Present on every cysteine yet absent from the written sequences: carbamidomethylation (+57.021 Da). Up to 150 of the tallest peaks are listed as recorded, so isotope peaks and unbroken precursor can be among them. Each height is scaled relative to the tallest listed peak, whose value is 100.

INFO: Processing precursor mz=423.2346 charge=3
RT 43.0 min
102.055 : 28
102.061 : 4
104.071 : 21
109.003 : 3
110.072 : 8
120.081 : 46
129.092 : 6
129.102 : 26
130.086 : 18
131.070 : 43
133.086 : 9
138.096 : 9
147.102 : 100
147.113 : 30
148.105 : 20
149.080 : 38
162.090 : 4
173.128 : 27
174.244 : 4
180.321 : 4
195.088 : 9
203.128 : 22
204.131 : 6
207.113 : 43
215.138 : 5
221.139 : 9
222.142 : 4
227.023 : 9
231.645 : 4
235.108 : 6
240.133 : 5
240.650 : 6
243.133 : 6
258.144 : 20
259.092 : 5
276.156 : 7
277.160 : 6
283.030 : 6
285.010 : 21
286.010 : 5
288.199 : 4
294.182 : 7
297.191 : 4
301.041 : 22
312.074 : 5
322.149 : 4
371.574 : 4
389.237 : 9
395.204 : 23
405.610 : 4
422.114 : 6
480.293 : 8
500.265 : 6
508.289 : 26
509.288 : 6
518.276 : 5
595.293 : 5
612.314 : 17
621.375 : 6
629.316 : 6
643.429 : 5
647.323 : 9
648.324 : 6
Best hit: TVHGLIEELEK
P(correct): 99%
Formula: C56H94N14O19
Calculated monoisotopic mass: 1266.6820 Da
Share of listed intensity explained: 32%
Bond coverage: 7 of 10
Protein match: 60 kDa chaperonin alpha subunit (LOC_Os12g17910, Q2QU06)
Measured neutral mass: 1266.682 Da
Residues the ladder does not order: T1-G4
Ions assigned: {"102.055": "immonium E", "110.072": "immonium H", "129.102": "y1-H2O", "130.086": "y1-NH3", "147.113": "y1", "173.128": "a2", "258.144": "y2-H2O", "276.156": "y2", "389.237": "y3", "395.204": "b4", "480.293": "a5", "500.265": "y4-H2O", "508.289": "b5", "509.288": "b5 isotope", "518.276": "y4", "621.375": "b6", "629.316": "y5-H2O", "647.323": "y5", "648.324": "y5 isotope"}

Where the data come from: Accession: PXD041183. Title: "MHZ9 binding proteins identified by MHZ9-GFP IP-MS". Sample origin: Oryza sativa. Sample details: material: etiolated seedlings; treatment: ethylene; dose: 10 μL/L; time: 8 h ethylene, 2-day-old seedlings; extract: GFP-Trap immunoprecipitation. Cleaved with trypsin. Note that the instrument was Q Exactive.